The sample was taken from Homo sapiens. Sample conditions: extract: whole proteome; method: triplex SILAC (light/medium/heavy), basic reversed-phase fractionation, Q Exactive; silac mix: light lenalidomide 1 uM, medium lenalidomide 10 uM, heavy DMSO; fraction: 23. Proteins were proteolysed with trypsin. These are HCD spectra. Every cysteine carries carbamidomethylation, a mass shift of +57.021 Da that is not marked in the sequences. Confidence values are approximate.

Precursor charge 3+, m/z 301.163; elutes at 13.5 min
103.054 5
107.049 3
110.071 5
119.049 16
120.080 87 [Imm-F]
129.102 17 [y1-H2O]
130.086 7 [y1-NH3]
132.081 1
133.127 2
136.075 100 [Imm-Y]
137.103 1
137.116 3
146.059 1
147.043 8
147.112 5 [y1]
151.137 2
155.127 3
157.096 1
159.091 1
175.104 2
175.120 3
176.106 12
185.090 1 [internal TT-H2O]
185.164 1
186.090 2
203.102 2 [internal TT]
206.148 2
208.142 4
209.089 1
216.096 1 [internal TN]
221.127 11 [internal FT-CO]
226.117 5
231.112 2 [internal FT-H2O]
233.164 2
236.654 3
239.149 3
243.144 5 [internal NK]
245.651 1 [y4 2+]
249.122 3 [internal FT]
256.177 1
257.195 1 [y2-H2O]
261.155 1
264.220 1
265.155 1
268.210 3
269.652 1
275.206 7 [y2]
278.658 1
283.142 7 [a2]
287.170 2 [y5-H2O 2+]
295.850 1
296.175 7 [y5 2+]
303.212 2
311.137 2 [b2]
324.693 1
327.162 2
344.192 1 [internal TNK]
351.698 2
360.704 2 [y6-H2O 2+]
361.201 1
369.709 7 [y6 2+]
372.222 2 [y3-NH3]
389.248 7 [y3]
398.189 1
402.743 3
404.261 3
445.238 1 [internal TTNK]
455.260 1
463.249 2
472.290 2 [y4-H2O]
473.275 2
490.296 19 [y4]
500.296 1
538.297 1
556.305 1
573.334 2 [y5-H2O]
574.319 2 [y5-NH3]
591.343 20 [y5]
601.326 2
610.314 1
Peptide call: YFTTNKK
P(correct): 0.99
Modified residues: none | Molecular formula: C42H64N10O12 | Backbone bonds with an ion: 6 of 6 | Organism: Homo sapiens | Stretches of unproven order: none